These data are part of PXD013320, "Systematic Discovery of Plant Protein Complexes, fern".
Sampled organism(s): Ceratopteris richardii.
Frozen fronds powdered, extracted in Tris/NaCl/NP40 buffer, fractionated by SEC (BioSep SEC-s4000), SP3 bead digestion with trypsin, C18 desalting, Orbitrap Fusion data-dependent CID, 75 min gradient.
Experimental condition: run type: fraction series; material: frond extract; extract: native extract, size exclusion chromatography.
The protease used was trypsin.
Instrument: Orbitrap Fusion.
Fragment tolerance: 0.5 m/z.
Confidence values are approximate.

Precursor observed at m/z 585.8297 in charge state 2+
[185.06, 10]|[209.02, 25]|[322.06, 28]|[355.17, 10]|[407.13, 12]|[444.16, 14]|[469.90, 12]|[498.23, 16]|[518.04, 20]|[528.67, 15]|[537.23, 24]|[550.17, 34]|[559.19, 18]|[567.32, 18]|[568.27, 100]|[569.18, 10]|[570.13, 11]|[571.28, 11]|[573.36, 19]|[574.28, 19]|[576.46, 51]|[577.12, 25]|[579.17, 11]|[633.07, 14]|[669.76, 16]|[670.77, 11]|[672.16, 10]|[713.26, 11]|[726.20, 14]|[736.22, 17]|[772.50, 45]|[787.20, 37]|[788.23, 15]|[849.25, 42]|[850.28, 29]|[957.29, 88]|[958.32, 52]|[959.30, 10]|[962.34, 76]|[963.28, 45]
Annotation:
407.13  y3 +IFK
736.22  y6 +DVD
849.25  y7 +I
962.34  y8 +L
209.02  b2 +AH
322.06  b3 +L
550.17  b5 +ID
576.46  p-H2O++
850.28  y7 M+1
963.28  y8 M+1
Proposed sequence: AHLIDVDIFK [99%]
Elemental formula: C55H87N13O15 | Calculated mass: 1169.6445 Da | Matched intensity: 34% | Cleavages seen: 5 of 9 | Taxon: Ceratopteris richardii | Neutral mass: 1169.645 Da